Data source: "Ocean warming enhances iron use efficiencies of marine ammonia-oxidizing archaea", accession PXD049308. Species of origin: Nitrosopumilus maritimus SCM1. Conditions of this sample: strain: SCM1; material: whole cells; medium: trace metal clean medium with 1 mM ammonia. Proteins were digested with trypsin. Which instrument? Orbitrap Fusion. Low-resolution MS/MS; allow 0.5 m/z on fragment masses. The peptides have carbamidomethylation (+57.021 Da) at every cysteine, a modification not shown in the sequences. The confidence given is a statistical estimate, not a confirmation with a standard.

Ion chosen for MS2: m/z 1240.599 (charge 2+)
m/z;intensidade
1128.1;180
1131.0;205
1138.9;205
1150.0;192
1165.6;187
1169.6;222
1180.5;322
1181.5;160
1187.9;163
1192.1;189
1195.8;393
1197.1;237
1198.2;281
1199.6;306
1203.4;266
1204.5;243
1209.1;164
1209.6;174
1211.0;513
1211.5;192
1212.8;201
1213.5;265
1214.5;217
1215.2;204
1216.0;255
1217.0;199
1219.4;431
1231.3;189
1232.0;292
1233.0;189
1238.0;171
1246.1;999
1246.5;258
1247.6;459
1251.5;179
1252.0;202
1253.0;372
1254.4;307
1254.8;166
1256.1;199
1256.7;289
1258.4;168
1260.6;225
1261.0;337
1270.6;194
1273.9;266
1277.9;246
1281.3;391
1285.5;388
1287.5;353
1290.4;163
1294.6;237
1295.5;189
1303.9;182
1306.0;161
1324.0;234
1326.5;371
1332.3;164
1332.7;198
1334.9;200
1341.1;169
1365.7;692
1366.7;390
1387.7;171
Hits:
1) NTTEQIWELPLNQEFMDMIK (confidence 60%)
Neutral mass: 2479.183 Da
Annotation: y(11) = 1365.7, y(11) iso1 = 1366.7